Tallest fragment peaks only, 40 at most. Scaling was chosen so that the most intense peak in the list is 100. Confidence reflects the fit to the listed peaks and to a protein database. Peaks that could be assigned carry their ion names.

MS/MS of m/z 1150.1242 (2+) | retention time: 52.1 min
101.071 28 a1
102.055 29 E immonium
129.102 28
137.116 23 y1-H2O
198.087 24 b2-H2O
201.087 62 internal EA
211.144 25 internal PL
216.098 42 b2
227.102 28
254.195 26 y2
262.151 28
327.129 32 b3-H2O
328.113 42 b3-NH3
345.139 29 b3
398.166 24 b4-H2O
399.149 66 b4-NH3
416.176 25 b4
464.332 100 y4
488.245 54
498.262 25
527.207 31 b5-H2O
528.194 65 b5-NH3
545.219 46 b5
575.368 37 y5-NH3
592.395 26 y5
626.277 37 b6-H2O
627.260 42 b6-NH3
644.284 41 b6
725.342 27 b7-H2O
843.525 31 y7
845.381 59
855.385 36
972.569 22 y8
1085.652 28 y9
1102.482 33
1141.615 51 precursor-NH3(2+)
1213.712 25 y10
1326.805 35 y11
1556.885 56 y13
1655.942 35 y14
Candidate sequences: {"QSEAEVVTEIQLEK(+8.01)DQPLVK(+8.01)": "high, 99%"}
Error: +2.1 ppm | Share of listed intensity explained: 81% | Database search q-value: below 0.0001 | Precursor neutral mass: 2298.234 Da

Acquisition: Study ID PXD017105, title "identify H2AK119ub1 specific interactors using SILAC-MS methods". The origin of the sample is Homo sapiens. Enzyme: trypsin. Spectra were acquired by HCD fragmentation; the instrument was Q Exactive.